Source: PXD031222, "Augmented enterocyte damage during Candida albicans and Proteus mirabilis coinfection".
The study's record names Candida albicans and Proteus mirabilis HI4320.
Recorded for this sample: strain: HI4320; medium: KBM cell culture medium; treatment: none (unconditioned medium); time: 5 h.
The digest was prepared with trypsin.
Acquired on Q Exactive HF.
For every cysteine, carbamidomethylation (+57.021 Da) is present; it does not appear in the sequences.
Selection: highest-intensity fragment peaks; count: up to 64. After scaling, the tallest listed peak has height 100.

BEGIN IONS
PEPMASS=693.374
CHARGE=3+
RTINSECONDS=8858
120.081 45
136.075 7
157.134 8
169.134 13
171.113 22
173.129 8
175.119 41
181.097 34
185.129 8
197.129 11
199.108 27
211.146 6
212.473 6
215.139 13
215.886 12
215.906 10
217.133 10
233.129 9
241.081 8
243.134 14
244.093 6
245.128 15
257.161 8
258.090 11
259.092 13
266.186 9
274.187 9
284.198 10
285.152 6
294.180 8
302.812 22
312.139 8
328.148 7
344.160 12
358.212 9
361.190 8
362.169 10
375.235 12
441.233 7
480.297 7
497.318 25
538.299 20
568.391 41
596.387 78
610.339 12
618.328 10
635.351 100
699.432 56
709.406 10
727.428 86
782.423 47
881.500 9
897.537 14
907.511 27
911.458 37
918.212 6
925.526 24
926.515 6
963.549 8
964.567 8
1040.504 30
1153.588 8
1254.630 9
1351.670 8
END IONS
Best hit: RGVLAVMPTIEEFPYTVR 0.99
Intensity explained: 82%
Bonds covered: 13 of 17
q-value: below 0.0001
Protein's organism: Proteus mirabilis
Fragment assignments: Imm-F = 120.08, Imm-Y = 136.08, int(LA-CO) = 157.13, int(AV) = 171.11, y1 = 175.12, int(PT-H2O) = 181.10, int(LA) = 185.13, int(TI-H2O) = 197.13, int(PT) = 199.11, int(TI) = 215.14, int(FP-CO) = 217.13, int(EE-H2O) = 241.08, int(IE) = 243.13, int(FP) = 245.13, y2-NH3 = 257.16, int(EE) = 259.09, y2 = 274.19, int(VLA) = 284.20, int(PYT-H2O) = 344.16, y3-NH3 = 358.21, int(PYT) = 362.17, y3 = 375.24, int(PTIE) = 441.23, b5-NH3 = 480.30, b5 = 497.32, y4 = 538.30, a6 = 568.39, b6 = 596.39, y5-NH3 = 618.33, y5 = 635.35, a7 = 699.43, b7 = 727.43, y6 = 782.42, a9 = 897.54, b9-H2O = 907.51, y7 = 911.46, b9 = 925.53, y8 = 1040.50, y9 = 1153.59, y10 = 1254.63